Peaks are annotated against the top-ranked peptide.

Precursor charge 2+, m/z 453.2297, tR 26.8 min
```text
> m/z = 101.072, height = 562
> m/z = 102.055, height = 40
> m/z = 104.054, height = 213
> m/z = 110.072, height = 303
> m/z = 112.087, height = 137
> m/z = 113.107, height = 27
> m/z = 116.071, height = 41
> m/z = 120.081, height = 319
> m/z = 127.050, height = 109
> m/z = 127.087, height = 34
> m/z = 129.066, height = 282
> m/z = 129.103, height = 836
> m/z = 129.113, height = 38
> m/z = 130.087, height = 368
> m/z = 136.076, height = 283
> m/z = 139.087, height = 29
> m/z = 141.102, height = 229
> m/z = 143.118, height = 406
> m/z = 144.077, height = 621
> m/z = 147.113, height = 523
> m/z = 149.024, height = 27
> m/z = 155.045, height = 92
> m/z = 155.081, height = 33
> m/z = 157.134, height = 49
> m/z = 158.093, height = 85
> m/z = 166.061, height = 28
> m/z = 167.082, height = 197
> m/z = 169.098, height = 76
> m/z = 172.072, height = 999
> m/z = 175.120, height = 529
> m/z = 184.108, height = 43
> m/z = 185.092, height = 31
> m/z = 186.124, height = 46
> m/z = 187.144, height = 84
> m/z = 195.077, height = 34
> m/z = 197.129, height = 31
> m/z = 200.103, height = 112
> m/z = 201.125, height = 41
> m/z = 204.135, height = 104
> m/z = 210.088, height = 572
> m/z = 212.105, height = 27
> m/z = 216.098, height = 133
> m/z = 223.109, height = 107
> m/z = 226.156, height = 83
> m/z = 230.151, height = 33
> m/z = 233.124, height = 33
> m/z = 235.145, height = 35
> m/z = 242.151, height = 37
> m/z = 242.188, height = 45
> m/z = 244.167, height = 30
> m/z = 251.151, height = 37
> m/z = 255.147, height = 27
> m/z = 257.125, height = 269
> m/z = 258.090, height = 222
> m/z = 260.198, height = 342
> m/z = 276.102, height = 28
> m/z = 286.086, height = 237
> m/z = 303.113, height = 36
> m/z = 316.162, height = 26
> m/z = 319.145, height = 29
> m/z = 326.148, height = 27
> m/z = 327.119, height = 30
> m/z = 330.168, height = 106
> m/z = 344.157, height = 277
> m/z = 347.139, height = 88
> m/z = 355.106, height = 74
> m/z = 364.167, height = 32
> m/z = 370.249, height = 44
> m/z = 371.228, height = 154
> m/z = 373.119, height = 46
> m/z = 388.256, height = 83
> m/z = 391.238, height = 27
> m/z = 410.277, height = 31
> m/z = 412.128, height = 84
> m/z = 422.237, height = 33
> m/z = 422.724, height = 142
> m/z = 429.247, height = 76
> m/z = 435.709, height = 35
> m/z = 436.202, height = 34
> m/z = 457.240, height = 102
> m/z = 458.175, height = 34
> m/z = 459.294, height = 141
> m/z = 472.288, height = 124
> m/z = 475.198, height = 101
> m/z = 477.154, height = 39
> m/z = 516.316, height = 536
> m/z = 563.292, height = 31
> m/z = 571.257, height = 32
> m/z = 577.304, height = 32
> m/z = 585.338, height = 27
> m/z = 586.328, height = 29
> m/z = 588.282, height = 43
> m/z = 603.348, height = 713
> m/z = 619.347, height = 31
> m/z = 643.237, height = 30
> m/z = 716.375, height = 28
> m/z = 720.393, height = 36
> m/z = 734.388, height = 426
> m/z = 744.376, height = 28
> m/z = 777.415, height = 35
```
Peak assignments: 101.072 [immonium Q]; 104.054 [immonium M]; 129.103 [y1-H2O]; 130.087 [y1-NH3]; 144.077 [a1]; 147.113 [y1]; 172.072 [b1]; 216.098 [int. SGA]; 230.151 [y4++]; 242.188 [y2-H2O]; 257.125 [int. GAQ]; 258.090 [int. MSG-H2O]; 260.198 [y2]; 276.102 [int. MSG]; 286.086 [b2-NH3]; 303.113 [b2]; 344.157 [int. SGAQ]; 347.139 [int. MSGA]; 370.249 [y3-H2O]; 371.228 [y3-NH3]; 373.119 [b3-NH3]; 388.256 [y3]; 459.294 [y4]; 516.316 [y5]; 585.338 [y6-H2O]; 603.348 [y6]; 716.375 [y7-H2O]; 734.388 [y7]
Leading candidate: (carb)-QMSGAQIK
Estimated confidence: 99%
Molecular formula: C36H64N12O13S
Intensity explained: 56%
Backbone bonds with an ion: 7 of 7
Precursor neutral mass: 904.445 Da
Order not fixed by the main ion series: none

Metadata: Organism: Homo sapiens. Experimental condition: material: liver tissue; method: LC-MS/MS, Q Exactive HF. The protease used was trypsin. The technique used to fragment the peptides was HCD.